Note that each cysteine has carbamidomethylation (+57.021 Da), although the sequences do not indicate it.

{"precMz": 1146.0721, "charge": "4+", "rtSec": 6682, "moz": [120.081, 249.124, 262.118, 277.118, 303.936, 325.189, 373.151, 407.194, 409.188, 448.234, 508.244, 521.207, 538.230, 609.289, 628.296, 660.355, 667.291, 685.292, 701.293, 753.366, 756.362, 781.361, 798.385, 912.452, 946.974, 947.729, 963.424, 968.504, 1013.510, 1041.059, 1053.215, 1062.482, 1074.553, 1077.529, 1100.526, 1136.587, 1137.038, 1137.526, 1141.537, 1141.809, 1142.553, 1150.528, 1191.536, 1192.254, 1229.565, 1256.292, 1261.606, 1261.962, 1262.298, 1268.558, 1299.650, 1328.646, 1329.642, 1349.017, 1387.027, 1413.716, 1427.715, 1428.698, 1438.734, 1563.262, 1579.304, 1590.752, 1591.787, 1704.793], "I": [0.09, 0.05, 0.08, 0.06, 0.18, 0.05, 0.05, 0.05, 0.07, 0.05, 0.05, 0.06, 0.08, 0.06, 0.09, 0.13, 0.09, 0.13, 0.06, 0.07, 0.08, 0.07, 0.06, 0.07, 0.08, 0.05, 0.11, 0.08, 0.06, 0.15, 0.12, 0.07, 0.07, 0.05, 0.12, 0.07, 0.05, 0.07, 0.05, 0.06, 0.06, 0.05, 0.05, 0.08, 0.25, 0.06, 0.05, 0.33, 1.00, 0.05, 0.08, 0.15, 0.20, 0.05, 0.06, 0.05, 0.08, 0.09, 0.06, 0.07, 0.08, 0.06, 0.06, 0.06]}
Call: EFFNFLPLSSQDPAPIRECHDPSDRLVPELDTVVPLESSK (toss-up)
Measured neutral mass: 4580.259 Da
Identified fragments: 1262.30 = y34^3+ isotope; 1261.96 = y34^3+; 1041.06 = y19^2+; 685.29 = b5; 660.36 = y6; 667.29 = b5-H2O; 628.30 = int PLSSQD; 120.08 = imm. F; 1299.65 = y35^3+; 538.23 = b4; 781.36 = b6-NH3; 409.19 = int FFN; 1074.55 = y10; 277.12 = b2; 1141.81 = precursor-NH3^4+; 798.39 = b6; 521.21 = b4-NH3; 249.12 = a2; 1077.53 = b9-H2O
Probable co-eluting peptide: WGEAGAEYVVESTGVFTTMEK [z=2] - 373.15 = b3; 407.19 = y3; 508.24 = y4; 609.29 = y5; 701.29 = b7; 756.36 = y6; 912.45 = y8; 963.42 = b9; 1062.48 = b10; 1100.53 = y10; 1191.54 = b11; 1229.57 = y11; 1328.65 = y12; 1427.72 = y13

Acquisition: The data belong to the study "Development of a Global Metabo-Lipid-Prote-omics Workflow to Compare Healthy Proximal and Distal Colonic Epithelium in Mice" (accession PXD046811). Sample source (organism): Mus musculus. Sample conditions: genotype: wild type; health: healthy. The peptides come from proteins digested with trypsin. Measured on Q Exactive HF-X (HCD).